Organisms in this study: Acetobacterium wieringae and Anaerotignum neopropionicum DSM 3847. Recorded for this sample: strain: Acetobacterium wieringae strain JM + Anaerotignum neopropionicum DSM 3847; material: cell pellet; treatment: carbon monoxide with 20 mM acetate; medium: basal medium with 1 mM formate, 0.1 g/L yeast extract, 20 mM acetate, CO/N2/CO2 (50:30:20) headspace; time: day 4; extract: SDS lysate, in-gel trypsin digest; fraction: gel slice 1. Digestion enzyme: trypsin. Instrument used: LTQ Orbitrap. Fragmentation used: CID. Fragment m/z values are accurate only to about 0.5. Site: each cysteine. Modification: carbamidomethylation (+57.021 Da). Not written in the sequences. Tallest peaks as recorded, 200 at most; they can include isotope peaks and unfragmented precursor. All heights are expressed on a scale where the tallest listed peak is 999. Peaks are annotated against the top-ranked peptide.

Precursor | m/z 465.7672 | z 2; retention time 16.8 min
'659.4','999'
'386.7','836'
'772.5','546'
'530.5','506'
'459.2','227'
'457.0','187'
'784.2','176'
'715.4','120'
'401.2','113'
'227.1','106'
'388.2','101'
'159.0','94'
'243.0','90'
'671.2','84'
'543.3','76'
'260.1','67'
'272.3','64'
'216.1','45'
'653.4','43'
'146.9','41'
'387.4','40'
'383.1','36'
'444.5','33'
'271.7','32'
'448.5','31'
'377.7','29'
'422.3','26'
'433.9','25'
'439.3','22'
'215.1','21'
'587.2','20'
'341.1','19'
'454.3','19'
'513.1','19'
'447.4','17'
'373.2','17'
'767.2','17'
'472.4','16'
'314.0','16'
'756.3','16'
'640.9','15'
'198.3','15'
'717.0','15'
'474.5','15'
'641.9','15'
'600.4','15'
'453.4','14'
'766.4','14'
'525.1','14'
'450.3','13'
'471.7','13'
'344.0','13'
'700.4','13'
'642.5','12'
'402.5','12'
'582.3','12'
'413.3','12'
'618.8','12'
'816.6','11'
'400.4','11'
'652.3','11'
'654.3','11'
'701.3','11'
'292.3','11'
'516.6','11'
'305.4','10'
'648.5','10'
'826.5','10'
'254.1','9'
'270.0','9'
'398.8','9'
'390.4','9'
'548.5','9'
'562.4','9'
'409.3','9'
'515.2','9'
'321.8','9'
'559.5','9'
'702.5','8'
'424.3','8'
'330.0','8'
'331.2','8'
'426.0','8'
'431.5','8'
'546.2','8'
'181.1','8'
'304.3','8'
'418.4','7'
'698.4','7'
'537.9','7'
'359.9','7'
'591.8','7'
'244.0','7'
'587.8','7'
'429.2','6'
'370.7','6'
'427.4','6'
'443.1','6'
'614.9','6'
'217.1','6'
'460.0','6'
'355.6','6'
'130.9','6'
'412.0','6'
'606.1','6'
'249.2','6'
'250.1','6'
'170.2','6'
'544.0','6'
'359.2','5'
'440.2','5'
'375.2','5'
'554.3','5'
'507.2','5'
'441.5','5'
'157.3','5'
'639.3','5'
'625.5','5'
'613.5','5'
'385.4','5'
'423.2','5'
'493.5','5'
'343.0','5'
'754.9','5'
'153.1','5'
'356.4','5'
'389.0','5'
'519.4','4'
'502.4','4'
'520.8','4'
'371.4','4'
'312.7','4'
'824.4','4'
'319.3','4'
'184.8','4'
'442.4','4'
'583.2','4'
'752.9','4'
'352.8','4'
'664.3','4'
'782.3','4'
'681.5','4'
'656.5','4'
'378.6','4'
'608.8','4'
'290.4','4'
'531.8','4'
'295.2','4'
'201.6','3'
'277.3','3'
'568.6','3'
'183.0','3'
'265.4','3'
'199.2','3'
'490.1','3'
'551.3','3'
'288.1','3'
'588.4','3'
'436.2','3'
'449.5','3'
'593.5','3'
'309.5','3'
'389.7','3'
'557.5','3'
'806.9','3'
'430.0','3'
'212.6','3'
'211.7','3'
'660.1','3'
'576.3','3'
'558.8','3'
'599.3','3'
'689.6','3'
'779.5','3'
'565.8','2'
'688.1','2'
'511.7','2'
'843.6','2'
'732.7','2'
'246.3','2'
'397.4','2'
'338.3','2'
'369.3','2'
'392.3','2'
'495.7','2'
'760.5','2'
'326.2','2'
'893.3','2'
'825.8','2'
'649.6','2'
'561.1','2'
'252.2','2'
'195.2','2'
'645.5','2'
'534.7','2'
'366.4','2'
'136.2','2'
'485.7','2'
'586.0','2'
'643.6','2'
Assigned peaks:
m/z 146.9: y_1
m/z 260.1: y_2
m/z 388.2: y_3
m/z 459.2: y_4
m/z 530.5: y_5
m/z 659.4: y_6
m/z 772.5: y_7
m/z 386.7: y_7^2
m/z 422.3: y_8^2
m/z 159.0: b_2
m/z 272.3: b_3
m/z 401.2: b_4
m/z 543.3: b_6
m/z 671.2: b_7
m/z 784.2: b_8
m/z 243.0: y_2-NH3
m/z 377.7: y_7-H2O^2
m/z 383.1: b_4-H2O
m/z 653.4: b_7-H2O
m/z 457.0: precursor-H2O^2
m/z 389.0: y_3 isotope
m/z 654.3: b_7-H2O isotope
Peptide matches:
- SAIEAAQLK 99%
Elemental formula: C40H71N11O14 | Share of listed intensity explained: 73% | Bond coverage: 8 of 8 | Protein: Ig domain-containing protein (FXB42_07885, A0A5D0WN88) | Taxon: Acetobacterium wieringae | Observed mass: 929.520 Da